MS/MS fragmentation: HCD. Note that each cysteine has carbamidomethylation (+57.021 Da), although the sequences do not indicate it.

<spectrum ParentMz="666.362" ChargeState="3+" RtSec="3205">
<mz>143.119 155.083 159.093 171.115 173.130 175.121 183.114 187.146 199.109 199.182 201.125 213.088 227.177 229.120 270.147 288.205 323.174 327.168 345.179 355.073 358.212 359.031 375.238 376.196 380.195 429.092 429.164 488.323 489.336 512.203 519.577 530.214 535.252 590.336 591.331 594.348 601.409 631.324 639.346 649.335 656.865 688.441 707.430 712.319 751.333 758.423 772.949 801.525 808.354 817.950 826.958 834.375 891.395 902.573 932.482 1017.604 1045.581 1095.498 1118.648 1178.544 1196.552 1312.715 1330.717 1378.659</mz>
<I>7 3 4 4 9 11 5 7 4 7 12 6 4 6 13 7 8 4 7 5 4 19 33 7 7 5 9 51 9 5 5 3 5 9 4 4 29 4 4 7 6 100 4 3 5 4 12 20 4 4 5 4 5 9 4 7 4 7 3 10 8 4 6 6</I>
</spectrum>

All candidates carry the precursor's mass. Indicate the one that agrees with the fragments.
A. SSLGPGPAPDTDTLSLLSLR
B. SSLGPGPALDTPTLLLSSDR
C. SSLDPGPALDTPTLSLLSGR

Candidate A. Matches among the b and y ions: 14 for A, 4 for B and 1 for C.

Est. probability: 0.98
Matched peaks: 143.119 = internal-LG-CO; 155.083 = internal-GP; 171.115 = internal-LG; 173.130 = internal-SL-CO; 175.121 = y1; 183.114 = internal-SL-H2O; 199.182 = internal-LL-CO; 201.125 = internal-SL; 213.088 = internal-PD; 227.177 = internal-LL; 270.147 = b3-H2O; 288.205 = y2; 323.174 = internal-PGPA; 327.168 = b4-H2O; 345.179 = b4; 358.212 = y3-NH3; 375.238 = y3; 429.164 = internal-PDTD; 488.323 = y4; 530.214 = internal-PDTDT; 535.252 = internal-PGPAPD; 601.409 = y5; 649.335 = b8-H2O; 656.865 = y12-H2O++; 688.441 = y6; 801.525 = y7; 817.950 = y16-H2O++; 826.958 = y16++; 902.573 = y8; 1017.604 = y9; 1095.498 = b12; 1118.648 = y10; 1178.544 = b13-H2O; 1196.552 = b13; 1312.715 = y12-H2O; 1378.659 = b15-H2O